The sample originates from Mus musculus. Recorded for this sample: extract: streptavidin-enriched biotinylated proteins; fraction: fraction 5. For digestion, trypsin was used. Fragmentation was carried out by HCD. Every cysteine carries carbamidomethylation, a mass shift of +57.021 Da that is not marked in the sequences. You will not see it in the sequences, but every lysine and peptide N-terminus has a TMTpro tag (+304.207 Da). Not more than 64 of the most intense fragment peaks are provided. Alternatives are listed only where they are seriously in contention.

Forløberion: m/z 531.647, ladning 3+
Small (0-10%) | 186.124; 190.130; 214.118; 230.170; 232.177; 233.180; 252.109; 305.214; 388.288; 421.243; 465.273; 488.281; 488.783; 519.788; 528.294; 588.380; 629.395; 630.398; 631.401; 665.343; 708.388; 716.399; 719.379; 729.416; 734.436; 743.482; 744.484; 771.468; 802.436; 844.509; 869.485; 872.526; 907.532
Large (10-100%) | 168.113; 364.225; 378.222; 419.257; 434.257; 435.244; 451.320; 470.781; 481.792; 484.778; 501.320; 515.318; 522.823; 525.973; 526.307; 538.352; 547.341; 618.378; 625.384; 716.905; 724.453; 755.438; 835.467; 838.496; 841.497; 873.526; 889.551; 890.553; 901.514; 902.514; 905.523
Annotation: 451.320 -> y1; 538.352 -> y2; 625.384 -> y3; 724.453 -> y4; 838.496 -> y5; 488.281 -> y6 2+; 434.257 -> b1; 547.341 -> b2; 618.378 -> b3; 755.438 -> b4; 378.222 -> b4 2+; 869.485 -> b5; 435.244 -> b5 2+; 484.778 -> b6 2+; 528.294 -> b7 2+; 525.973 -> precursor-NH3 3+; 186.124 -> internal-NV-CO; 214.118 -> internal-NV; 252.109 -> internal-HN; 305.214 -> cleaved tag; 488.783 -> y6 2+ isotope; 526.307 -> precursor-NH3 3+ isotope
Putative IDs: {"EIAHNVSSK": "very high, 99%"}
PTMs: only the fixed ones | Measured neutral mass: 1591.919 Da | Specificity: one end was not made by the enzyme | Order not shown by the fragments: none